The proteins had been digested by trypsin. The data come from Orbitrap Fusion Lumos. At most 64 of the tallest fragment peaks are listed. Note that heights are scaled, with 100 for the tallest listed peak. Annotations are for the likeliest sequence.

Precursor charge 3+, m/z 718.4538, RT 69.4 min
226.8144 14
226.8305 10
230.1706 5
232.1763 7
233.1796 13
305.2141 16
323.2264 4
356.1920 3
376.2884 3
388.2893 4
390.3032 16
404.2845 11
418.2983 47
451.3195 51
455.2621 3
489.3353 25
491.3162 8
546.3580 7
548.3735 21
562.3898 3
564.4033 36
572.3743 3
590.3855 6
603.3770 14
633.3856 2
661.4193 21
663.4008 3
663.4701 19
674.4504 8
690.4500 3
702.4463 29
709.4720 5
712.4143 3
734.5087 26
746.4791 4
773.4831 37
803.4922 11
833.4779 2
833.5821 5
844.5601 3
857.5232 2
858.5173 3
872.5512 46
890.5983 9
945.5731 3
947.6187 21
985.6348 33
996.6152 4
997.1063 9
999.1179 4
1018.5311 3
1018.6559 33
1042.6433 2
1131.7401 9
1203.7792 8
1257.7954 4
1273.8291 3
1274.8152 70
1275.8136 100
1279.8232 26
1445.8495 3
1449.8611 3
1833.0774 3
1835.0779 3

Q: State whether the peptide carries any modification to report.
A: Yes, report a TMTpro tag on the N-terminus, a TMTpro tag on K8 and a TMTpro tag on K11.

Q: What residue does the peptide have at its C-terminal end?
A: K, that is, lysine.

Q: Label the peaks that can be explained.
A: 451.3195 y1 | 548.3735 y2 | 663.4008 y3 | 418.2983 b1 | 633.3856 b3 | 746.4791 b4 | 945.5731 b6 | 803.4922 b9^2+ | 390.3032 a1 | 305.2141 tag ion

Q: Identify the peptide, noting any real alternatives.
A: (+304.21)-ITNIAQLK(+304.21)DPK(+304.21) (confidence 85%); alternatively (+304.21)-ITNLAQLK(+304.21)DPK(+304.21) (confidence 15%)
These differ only by I and L, which have the same mass.
Probable co-eluting peptide: (+304.21)-LAGGVAVIK(+304.21) (2+), giving 489.3353 b2 | 546.3580 b3 | 564.4033 y2 | 603.3770 b4 | 663.4701 y3 | 702.4463 b5 | 734.5087 y4 | 773.4831 b6 | 833.5821 y5 | 872.5512 b7 | 890.5983 y6 | 947.6187 y7 | 985.6348 b8 | 1018.6559 y8